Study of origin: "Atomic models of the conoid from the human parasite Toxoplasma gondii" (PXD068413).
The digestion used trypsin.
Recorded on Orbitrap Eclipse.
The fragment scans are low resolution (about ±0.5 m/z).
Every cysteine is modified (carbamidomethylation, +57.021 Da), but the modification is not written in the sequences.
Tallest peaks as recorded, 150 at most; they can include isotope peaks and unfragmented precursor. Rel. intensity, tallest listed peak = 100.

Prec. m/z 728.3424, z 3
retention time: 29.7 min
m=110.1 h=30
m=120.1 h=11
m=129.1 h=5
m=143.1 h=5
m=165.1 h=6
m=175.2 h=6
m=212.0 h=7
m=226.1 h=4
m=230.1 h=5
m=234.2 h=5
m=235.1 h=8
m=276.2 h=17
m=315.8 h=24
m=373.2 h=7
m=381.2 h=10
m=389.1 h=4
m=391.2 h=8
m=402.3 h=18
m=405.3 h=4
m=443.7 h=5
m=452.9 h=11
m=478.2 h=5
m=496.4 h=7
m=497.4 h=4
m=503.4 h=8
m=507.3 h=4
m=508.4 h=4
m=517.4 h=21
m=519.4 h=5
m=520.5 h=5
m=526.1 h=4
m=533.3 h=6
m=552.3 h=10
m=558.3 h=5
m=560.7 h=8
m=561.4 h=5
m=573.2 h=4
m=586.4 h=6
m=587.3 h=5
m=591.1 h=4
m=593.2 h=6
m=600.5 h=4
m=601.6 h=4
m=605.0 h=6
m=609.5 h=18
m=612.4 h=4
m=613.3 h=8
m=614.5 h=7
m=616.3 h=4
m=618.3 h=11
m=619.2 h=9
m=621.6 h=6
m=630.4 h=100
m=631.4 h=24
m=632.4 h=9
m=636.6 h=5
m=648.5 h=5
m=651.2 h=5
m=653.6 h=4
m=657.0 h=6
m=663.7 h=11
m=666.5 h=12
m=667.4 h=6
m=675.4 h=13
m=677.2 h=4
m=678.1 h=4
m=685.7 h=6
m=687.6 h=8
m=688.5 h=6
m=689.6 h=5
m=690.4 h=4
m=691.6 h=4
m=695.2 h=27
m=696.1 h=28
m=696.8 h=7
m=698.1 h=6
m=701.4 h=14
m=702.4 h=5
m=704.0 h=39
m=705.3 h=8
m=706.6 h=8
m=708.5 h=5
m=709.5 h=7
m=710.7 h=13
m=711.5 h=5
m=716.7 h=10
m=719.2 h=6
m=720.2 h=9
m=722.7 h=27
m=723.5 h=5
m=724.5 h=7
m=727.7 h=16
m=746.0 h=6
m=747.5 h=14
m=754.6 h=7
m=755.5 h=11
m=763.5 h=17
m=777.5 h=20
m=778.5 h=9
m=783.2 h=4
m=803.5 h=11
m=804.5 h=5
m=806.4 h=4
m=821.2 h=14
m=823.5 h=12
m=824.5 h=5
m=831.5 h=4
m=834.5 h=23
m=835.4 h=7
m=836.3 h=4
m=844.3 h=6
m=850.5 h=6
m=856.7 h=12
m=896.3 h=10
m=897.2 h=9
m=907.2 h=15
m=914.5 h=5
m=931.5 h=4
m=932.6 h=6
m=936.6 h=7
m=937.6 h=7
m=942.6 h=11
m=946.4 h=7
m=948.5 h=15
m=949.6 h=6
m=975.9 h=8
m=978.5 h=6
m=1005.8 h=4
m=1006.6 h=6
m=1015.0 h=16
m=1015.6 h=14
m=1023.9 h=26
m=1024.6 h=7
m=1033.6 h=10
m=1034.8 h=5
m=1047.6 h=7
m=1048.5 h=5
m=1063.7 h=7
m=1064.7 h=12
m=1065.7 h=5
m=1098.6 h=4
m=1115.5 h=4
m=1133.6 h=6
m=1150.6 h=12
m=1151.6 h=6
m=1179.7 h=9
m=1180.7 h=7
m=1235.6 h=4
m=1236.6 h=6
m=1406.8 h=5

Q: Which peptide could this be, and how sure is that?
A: HPRPSLDTESDNGFPQETR [99%]

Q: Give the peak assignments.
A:
110.1 → Imm-H
120.1 → Imm-F
175.2 → y1
235.1 → b2
276.2 → y2
315.8 → y5^2+
391.2 → b3
402.3 → b7^2+
405.3 → y3
452.9 → b8^2+
517.4 → b9^2+
533.3 → y4
609.5 → b11-H2O^2+
612.4 → y5-H2O
618.3 → b11^2+
630.4 → y5
631.4 → y5 M+1
666.5 → b12-H2O^2+
675.4 → b12^2+
704.0 → b13^2+
722.7 → p-H2O^3+
777.5 → y6 or b14^2+
803.5 → b7
804.5 → b7 M+1
834.5 → y7
835.4 → y7 M+1
931.5 → y8-NH3
948.5 → y8
949.6 → y8 M+1
1023.9 → y18^2+
1033.6 → b9
1150.6 → y10
1151.6 → y10 M+1
1235.6 → b11
1406.8 → b13